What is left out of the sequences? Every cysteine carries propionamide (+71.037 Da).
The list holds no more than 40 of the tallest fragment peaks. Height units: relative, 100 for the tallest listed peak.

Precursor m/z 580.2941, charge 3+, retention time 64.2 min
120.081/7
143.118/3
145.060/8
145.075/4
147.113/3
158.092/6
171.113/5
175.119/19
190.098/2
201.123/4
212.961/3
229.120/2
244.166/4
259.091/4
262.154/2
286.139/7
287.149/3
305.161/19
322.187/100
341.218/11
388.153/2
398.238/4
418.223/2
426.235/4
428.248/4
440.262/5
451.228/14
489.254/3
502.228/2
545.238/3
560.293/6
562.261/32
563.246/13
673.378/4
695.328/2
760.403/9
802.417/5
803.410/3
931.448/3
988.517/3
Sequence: GPTGIPGDIESCLSPPK
ID confidence: fairly confident
Molecular formula: C75H123N19O26S; Calculated monoisotopic mass: 1737.8607 Da; Explained intensity: 13%; Bond coverage: 8 of 16; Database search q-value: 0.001; Observed mass: 1737.860 Da
Fragment ions:
147.11  y1
171.11  y3²⁺
244.17  y2
341.22  y3
398.24  a5
426.24  b5
428.25  y4
695.33  b8
802.42  y7
931.45  y8
Apparently also in the isolation window: VADISLAAWGR, charge 2, m/z 579.82; its peaks: y1 175.12, b3 286.14, y4 489.25, y5 560.29, y6 673.38, y9 988.52

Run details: Taxonomy: Bos taurus. Experimental condition: strain: German Holstein; material: kidney cortex and medulla; medium: total mixed ration, 15% crude protein. Proteins were cut into peptides with trypsin. Instrument used: Q Exactive HF.